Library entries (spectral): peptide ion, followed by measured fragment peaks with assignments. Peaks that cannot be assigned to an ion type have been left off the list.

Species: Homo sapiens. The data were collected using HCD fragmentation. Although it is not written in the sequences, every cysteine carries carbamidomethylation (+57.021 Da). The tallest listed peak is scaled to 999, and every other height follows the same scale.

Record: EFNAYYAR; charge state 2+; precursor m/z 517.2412
-----
112.088: 12 (imm. R-NH3)
120.081: 416 (imm. F)
136.076: 175 (imm. Y)
157.109: 22 (y1-H2O)
158.093: 171 (y1-NH3)
175.119: 490 (y1)
176.125: 14 (y1 iso1)
207.113: 64 (internal AY-CO)
229.129: 93 (y2-NH3)
235.109: 46 (internal AY)
246.156: 339 (y2)
249.124: 462 (a2)
259.108: 350 (b2-H2O)
262.119: 34 (internal FN)
277.119: 32 (b2)
299.140: 29 (internal YY-CO)
327.135: 19 (internal YY)
349.153: 119 (internal NAY)
373.151: 845 (b3-H2O)
392.193: 122 (y3-NH3)
409.220: 916 (y3)
444.190: 163 (b4-H2O)
555.261: 76 (y4-NH3)
572.284: 999 (y4)
643.322: 423 (y5)
740.334: 168 (y6-NH3)
757.364: 495 (y6)
-----
Certainty: 99%

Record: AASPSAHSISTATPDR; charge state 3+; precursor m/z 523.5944
-----
110.072: 529 (imm. H)
112.087: 70 (imm. R-NH3)
115.087: 999 (a2)
143.082: 905 (b2)
175.119: 918 (y1)
194.103: 100 (y3++)
230.114: 211 (b3)
270.144: 100 (internal ATP)
278.125: 69 (internal SAH-H2O)
296.134: 75 (internal SAH)
370.173: 152 (y3-NH3)
387.199: 526 (y3)
480.217: 134 (internal PSAHS)
488.246: 351 (y4)
533.766: 94 (y10-H2O++)
542.774: 122 (y10++)
559.284: 262 (y5)
660.332: 206 (y6)
670.337: 205 (y13++)
713.845: 124 (y14++)
747.363: 653 (y7)
860.449: 268 (y8)
947.480: 460 (y9)
1084.545: 127 (y10)
-----
Certainty: 99%